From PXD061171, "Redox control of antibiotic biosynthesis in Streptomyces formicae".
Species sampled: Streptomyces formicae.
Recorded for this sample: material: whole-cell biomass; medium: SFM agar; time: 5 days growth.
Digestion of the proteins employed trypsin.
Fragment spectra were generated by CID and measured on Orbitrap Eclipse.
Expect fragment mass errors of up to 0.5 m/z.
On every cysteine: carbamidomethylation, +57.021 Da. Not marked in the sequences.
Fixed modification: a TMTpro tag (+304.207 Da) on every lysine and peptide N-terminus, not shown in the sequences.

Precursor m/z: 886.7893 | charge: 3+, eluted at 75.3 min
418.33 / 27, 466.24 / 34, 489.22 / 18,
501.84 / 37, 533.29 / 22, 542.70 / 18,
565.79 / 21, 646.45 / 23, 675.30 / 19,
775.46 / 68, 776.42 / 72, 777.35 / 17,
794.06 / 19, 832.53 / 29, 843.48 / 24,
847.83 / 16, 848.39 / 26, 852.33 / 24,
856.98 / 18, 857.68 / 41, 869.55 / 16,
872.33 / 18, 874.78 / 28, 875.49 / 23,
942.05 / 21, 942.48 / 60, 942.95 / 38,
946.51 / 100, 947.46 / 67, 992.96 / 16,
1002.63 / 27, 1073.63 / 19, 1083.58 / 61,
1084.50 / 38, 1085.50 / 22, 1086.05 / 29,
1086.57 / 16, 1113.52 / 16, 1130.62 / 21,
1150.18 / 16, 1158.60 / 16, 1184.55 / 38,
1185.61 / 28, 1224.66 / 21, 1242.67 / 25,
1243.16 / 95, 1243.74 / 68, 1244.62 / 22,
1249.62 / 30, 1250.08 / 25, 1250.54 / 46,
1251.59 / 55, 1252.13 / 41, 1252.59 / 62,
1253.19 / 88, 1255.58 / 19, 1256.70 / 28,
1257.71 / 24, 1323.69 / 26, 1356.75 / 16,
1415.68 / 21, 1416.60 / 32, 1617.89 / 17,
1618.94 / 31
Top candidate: EVLEVGAAGLCATHGLTGEQADR [99%]
Modifications: only the fixed ones | Molecular formula: C105[13C]7H185N31[15N]2O39S | Calculated monoisotopic mass: 2657.3404 Da | Precursor mass error: +2.1 ppm | Explained intensity: 45% | Source protein: Transcriptional regulator, GntR family, in hypothetical Actinobacterial gene cluster (KY5_1409, A0A291Q4K3) | Protein's organism: Streptomyces formicae | Observed mass: 2657.346 Da
Ions assigned:
y4 489.22
y6 675.30
y7 776.42
y9 946.51
y10 1083.58
y11 1184.55
y12 1255.58
y13 1415.68
y19^2+ 942.48
y22^2+ 1113.52
b2 533.29
b3 646.45
b4 775.46
b7 1002.63
b8 1073.63
b9 1130.62
b10 1243.74
b14^2+ 856.98
b16^2+ 942.05
b17^2+ 992.96
b19^2+ 1086.05
b22^2+ 1242.67
y7 M+1 777.35
y9 M+1 947.46
y10 M+1 1084.50
y11 M+1 1185.61
b10 M+1 1244.62